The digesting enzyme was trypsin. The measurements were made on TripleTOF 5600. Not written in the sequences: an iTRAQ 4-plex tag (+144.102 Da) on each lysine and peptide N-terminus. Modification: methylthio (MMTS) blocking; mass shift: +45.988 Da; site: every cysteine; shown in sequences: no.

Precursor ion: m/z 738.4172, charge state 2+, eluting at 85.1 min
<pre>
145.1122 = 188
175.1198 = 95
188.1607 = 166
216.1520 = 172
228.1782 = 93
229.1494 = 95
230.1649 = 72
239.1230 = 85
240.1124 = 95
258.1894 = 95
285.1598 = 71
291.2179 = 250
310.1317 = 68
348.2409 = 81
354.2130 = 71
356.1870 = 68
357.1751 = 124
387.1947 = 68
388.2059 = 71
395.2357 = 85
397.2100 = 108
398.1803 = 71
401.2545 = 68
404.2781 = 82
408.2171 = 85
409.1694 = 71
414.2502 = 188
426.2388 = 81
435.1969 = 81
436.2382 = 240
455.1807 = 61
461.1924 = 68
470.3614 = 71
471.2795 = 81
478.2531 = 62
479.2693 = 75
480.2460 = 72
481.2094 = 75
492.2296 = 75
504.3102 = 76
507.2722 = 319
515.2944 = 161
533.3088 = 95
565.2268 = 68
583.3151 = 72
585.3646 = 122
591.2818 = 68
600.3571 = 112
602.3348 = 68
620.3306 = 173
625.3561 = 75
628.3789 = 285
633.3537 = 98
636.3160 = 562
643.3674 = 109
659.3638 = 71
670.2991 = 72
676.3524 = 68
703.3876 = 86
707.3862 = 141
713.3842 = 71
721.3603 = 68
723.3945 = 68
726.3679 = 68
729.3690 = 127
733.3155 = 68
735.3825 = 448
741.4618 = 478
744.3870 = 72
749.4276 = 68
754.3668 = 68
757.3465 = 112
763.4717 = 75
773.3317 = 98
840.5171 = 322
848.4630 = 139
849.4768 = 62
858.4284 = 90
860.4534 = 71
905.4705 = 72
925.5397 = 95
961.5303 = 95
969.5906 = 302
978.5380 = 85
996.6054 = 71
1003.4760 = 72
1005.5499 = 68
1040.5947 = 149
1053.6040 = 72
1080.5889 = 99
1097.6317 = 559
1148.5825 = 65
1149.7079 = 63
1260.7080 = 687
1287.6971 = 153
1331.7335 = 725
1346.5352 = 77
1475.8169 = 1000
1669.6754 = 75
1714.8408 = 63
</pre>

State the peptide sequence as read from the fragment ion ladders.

Precursor (2+) at m/z 738.4172: neutral mass 1474.820 Da.

In the y series, reading runs from the C-terminus and begins at water plus a proton (19.018):
y1 175.1198: +156.1020 = R
y ion 414.2502: +239.1304 = an unresolved gap
y ion 515.2944: +101.0442 = T
y ion 628.3789: +113.0845 = L/I
y ion 741.4618: +113.0829 = L/I
y ion 840.5171: +99.0553 = V
y ion 1040.5947: +200.0776 = possibly A + E (order not shown)
y ion 1097.6317: +57.0370 = G
y ion 1260.7080: +163.0763 = Y
Mass difference, last y ion to MH+: 215.12 = A with the terminal +144.10

b series, N-terminal residue first, counted from a proton (1.007):
b ion 436.2382: +435.2309 = possibly Q + Y, after taking off the terminal +144.10 (order not shown)
b ion 507.2722: +71.0340 = A
b ion 636.3160: +129.0438 = E
b ion 735.3825: +99.0665 = V
b ion 848.4630: +113.0805 = L/I
b ion 961.5303: +113.0673 = L/I

These steps get as far as AYGAEVLLT[gap 239.1304]R, leaving the gaps open. Leu and Ile weigh the same, so both are written L.

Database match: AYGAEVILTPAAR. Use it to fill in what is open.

The gap of 239.1304 is PAA, calculated 239.127.
Total: 1474.827 Da calculated, 1474.820 Da from the precursor.

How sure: 0.99
Peak assignments: 175.1198 is y1, 357.1751 is int. GAEV, 414.2502 is y4, 436.2382 is b3, 507.2722 is b4, 515.2944 is y5, 628.3789 is y6, 636.3160 is b5, 707.3862 is a6, 735.3825 is b6, 741.4618 is y7, 840.5171 is y8, 848.4630 is b7, 961.5303 is b8, 969.5906 is y9, 1040.5947 is y10, 1080.5889 is y11-NH3, 1097.6317 is y11, 1260.7080 is y12